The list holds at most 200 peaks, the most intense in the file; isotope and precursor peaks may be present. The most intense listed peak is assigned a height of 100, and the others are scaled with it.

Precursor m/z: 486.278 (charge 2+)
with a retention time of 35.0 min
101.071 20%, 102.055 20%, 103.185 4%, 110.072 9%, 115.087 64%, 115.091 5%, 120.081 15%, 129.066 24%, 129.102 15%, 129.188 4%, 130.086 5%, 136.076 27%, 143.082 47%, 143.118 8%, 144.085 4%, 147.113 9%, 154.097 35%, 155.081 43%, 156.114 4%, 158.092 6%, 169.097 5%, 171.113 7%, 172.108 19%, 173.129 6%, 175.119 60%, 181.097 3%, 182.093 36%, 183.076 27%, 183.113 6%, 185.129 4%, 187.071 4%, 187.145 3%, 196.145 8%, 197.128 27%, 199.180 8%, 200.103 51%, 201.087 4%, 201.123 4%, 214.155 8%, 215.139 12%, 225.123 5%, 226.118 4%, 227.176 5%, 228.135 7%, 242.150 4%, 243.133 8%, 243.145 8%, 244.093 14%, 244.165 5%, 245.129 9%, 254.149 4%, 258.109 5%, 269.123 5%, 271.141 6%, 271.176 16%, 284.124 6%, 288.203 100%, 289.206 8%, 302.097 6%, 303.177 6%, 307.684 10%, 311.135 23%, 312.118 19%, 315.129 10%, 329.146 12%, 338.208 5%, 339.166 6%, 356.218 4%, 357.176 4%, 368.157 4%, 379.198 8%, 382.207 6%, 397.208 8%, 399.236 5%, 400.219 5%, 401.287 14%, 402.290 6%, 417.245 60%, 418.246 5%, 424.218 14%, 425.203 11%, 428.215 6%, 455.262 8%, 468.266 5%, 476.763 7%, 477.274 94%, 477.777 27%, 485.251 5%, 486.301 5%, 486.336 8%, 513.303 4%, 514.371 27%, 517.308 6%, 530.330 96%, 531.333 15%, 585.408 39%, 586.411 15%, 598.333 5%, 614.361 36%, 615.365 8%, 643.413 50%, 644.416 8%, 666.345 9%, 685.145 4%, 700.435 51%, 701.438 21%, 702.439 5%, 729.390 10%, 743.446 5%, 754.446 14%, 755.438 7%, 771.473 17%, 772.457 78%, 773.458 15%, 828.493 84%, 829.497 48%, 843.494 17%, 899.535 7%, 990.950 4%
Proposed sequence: AQEELLLR
Confidence: 90%
Formula: C42H74N12O14
Calculated mass: 970.5447 Da
Cleavages seen: 6 of 7
Observed mass: 970.541 Da
Residues the ladder does not order: A1-Q2
Fragment assignments:
175.12 → y1
288.20 → y2
401.29 → y3
514.37 → y4
643.41 → y5
772.46 → y6
200.10 → b2
329.15 → b3
158.09 → y1-NH3
271.18 → y2-NH3
754.45 → y6-H2O
182.09 → b2-H2O
183.08 → b2-NH3
311.14 → b3-H2O
312.12 → b3-NH3
666.35 → b6-H2O
172.11 → a2
477.27 → precursor-H2O++
338.21 → internal ELL-H2O
356.22 → internal ELL
101.07 → imm Q
102.06 → imm E
289.21 → y2 iso1
402.29 → y3 iso1
477.78 → precursor-H2O++ iso1
644.42 → y5 iso1
773.46 → y6 iso1

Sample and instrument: Proteins were subjected to digestion with trypsin. Run on Q Exactive HF-X.